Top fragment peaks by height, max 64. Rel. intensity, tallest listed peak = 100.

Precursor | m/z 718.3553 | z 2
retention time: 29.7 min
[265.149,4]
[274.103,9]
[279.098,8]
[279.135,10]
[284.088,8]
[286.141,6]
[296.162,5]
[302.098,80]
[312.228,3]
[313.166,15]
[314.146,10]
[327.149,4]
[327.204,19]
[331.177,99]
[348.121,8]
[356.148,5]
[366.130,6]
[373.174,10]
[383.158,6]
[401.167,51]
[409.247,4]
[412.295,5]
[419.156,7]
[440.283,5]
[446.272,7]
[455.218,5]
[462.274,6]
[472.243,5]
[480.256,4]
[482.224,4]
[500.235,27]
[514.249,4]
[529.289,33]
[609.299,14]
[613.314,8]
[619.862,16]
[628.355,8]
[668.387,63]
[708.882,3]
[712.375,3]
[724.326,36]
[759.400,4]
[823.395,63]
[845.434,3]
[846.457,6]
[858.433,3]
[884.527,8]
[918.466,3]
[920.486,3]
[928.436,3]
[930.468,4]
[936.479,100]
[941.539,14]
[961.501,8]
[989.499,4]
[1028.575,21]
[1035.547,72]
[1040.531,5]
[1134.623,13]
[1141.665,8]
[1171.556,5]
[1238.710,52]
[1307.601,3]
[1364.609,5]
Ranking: {"DGEVVIVDEFTGR": "99%"}
Monoisotopic mass: 1434.6991 Da | Explained intensity: 50% | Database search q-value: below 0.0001 | Protein match: Protein translocase subunit SecA (secA, Q1D1H8)
Identified fragments:
ion	m/z
a3	274.103
b3-H2O	284.088
internal GEV	286.141
b3	302.098
internal VVI	312.228
a4	373.174
b4-H2O	383.158
b4	401.167
a5	472.243
y4	480.256
b5-H2O	482.224
b5	500.235
y5	609.299
b6	613.314
y6	724.326
y7	823.395
y8-H2O	918.466
y8	936.479
y9	1035.547
y10	1134.623
Likely interfering peptide: TPPLSGPILDGITR (2+, m/z 718.91): b3 296.162, b4 409.247, y4 446.272, y9 941.539, y10 1028.575, y11 1141.665, y12 1238.710

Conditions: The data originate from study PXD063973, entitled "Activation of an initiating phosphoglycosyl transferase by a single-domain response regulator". Taxonomy: Myxococcus xanthus DK 1622. The study asks how the phosphorylated single-domain response regulator EpsW activates exopolysaccharide biosynthesis in Myxococcus xanthus. It compares whole-cell proteomes of an epsW deletion mutant and wild type, and uses MiniTurbo proximity labelling (mTurbo-EpsW versus an sfGFP-mTurbo control) in wild type, difE and difD difG mutant backgrounds to find EpsW interaction partners. Sample conditions: strain: DK1622 background; material: cells. The digesting enzyme was trypsin. The spectra come from Orbitrap Exploris 480, and fragmentation was by HCD.